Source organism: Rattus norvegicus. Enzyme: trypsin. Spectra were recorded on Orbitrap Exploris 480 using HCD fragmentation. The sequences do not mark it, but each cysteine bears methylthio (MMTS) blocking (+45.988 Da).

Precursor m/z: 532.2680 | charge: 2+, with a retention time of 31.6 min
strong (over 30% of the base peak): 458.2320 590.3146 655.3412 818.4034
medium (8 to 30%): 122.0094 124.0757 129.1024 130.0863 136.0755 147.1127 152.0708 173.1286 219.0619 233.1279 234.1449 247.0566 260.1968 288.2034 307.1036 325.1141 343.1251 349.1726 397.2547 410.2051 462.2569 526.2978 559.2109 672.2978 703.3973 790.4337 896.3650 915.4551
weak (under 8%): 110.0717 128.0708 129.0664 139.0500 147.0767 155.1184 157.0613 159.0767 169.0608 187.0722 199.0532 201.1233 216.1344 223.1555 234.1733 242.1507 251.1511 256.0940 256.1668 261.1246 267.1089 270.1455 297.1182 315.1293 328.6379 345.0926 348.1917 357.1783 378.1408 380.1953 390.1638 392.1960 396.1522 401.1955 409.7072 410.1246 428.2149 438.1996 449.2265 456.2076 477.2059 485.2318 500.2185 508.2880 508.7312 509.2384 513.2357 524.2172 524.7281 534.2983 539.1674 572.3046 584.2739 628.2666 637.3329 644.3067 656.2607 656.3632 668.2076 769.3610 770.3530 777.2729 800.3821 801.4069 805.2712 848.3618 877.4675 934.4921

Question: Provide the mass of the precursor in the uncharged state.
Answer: The neutral mass is 1062.521 Da, from (m/z − 1.00728) × 2.

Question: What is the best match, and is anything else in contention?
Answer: EGSSIGAIDSK (prob. 0.99)

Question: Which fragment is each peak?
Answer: 129.1024 (y1-H2O); 130.0863 (y1-NH3); 147.1127 (y1); 159.0767 (a2); 169.0608 (b2-H2O); 187.0722 (b2); 216.1344 (y2-H2O); 234.1449 (y2); 242.1507 (int IGA); 256.0940 (b3-H2O); 343.1251 (b4-H2O); 349.1726 (y3); 357.1783 (int GAID); 456.2076 (b5-H2O); 462.2569 (y4); 513.2357 (b6-H2O); 572.3046 (y6-H2O); 584.2739 (b7-H2O); 590.3146 (y6); 703.3973 (y7); 790.4337 (y8); 877.4675 (y9); 934.4921 (y10)
Another precursor seems to contribute: CPYEEHIK [z=2] - 247.0566 (b2); 260.1968 (y2); 397.2547 (y3); 410.1246 (b3); 526.2978 (y4); 539.1674 (b4); 655.3412 (y5); 668.2076 (b5); 805.2712 (b6); 818.4034 (y6); 915.4551 (y7)